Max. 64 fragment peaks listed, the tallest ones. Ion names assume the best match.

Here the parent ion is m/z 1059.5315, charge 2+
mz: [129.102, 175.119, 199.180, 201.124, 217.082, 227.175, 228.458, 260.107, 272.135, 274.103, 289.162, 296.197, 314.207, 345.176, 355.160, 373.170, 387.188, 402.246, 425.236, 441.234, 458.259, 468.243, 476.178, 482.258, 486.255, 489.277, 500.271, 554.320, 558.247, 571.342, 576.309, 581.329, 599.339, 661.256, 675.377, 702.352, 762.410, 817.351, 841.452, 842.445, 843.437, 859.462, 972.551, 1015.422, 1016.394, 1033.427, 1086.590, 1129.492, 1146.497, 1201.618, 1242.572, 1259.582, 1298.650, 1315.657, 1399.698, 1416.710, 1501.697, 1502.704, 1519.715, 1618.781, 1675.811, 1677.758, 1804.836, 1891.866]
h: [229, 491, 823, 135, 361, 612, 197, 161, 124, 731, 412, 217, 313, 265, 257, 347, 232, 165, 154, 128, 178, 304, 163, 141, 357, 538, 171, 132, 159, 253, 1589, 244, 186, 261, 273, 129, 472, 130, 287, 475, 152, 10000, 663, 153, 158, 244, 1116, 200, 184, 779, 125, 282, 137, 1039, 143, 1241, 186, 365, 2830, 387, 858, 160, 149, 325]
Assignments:
y1+: 175.119
a2+: 199.180
int LS: 201.124
int SE: 217.082
b2+: 227.175
int GVC: 260.107
y2-NH3+: 272.135
int SEG: 274.103
y2+: 289.162
b3-H2O+: 296.197
b3+: 314.207
int SEGV: 373.170
int LSEG: 387.188
y3+: 402.246
b4-H2O+: 425.236
b5-H2O+: 482.258
y4+: 489.277
b5+: 500.271
a6+: 571.342
y5+: 576.309
b6-H2O+: 581.329
b6+: 599.339
y6+: 675.377
b7+: 702.352
y7+: 762.410
y8-H2O+: 841.452
y8+: 859.462
y9+: 972.551
y10+: 1086.590
b11-NH3+: 1129.492
y11+: 1201.618
b12-NH3+: 1242.572
b12+: 1259.582
y12+: 1315.657
y13+: 1416.710
y14-H2O+: 1501.697
y14+: 1519.715
y15+: 1618.781
y16+: 1675.811
y17+: 1804.836
y18+: 1891.866
Best candidate: LLSEGVCTNDNIPSVSSINR (99%)
Mods: none
Precursor mass error: +2.9 ppm
Explained intensity: 86%
Bonds covered: 18 of 19
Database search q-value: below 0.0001
Protein match: Paired box protein Pax-6 (PAX6, P26367)
Protein positions: 106-125
Protein's organism: Homo sapiens

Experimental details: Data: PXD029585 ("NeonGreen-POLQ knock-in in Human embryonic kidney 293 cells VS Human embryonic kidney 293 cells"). The biological material was derived from Homo sapiens. Recorded for this sample: strain: HEK-293T; material: nuclear extract; extract: mNeonGreen-Trap immunoprecipitation. The enzyme used for digestion was trypsin. Instrument = Orbitrap Exploris 480; fragmentation = HCD.